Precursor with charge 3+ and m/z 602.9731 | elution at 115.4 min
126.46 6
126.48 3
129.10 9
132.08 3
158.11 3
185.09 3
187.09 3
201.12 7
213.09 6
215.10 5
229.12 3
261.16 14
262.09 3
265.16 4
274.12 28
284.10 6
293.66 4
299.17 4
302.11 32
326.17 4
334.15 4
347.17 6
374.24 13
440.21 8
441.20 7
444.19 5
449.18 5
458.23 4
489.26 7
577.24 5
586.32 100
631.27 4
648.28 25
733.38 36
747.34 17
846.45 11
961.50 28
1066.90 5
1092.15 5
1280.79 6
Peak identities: y2 at 261.16, y3 at 374.24, y4 at 489.26, y5 at 586.32, y5++ at 293.66, y6 at 733.38, y8 at 961.50, b2 at 302.11, b3 at 449.18, b5 at 577.24, b6 at 648.28, b7 at 747.34, y1-H2O at 129.10, b2-H2O at 284.10, a2 at 274.12, internal PD-CO at 185.09, internal DL-CO at 201.12, internal PD at 213.09, internal VD at 215.10, internal DL at 229.12, internal AGAV at 299.17, internal PDL at 326.17, internal WF at 334.15, internal FAGA at 347.17, internal PDLN at 440.21
Best hit: DWFAGAVVDLFPDLNK, almost certain, 99%
Mods: none; Elemental formula: C86H123N19O24; Backbone bonds with an ion: 11 of 15; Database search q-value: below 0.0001; Taxon: Sordaria macrospora; Measured neutral mass: 1805.897 Da; Stretches of unproven order: D1-W2, A4-G5, D9-L10, N15-K16

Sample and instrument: The analysed material came from Sordaria macrospora. Conditions of this sample: strain: R19027 (wild type); genotype: wild type; genome: PRJNA391581; material: mycelium; time: 7 days; medium: BMM liquid medium; method: trypsin digestion, pH 8. The proteins underwent trypsin digestion.